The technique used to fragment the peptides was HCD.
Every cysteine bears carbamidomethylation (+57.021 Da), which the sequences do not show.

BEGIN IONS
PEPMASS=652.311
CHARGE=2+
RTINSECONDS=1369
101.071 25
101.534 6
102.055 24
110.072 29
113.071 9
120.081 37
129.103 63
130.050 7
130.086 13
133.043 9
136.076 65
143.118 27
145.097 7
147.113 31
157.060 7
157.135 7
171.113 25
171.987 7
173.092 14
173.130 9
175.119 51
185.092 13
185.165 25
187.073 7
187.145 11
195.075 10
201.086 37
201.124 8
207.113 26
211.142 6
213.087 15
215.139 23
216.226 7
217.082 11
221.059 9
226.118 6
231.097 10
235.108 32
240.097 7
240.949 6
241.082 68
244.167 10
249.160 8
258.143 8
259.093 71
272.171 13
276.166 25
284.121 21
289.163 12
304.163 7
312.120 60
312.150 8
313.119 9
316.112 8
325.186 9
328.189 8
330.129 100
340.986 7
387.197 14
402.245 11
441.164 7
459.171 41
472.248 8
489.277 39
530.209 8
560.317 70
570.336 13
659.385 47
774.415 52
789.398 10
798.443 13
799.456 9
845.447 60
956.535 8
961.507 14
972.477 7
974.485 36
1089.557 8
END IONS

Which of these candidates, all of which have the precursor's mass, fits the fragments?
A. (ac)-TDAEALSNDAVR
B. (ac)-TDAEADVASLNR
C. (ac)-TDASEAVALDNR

(ac)-TDAEADVASLNR, candidate B.

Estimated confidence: almost certain
Identified fragments:
* 330.129 = b3
* 259.093 = b2
* 560.317 = y5
* 241.082 = b2-H2O
* 845.447 = y8
* 312.120 = b3-H2O
* 774.415 = y7
* 175.119 = y1
* 659.385 = y6
* 459.171 = b4
* 489.277 = y4
* 201.086 = internal AE
* 974.485 = y9
* 143.118 = internal VA-CO
* 171.113 = internal VA
* 102.055 = imm E
* 173.092 = internal AE-CO
* 289.163 = y2
* 402.245 = y3
* 231.097 = a2
* 173.130 = internal SL-CO
* 472.248 = y4-NH3
* 258.143 = internal VAS
* 316.112 = internal DAE
* 201.124 = internal SL
* 530.209 = b5
* 187.073 = internal DA
* 441.164 = b4-H2O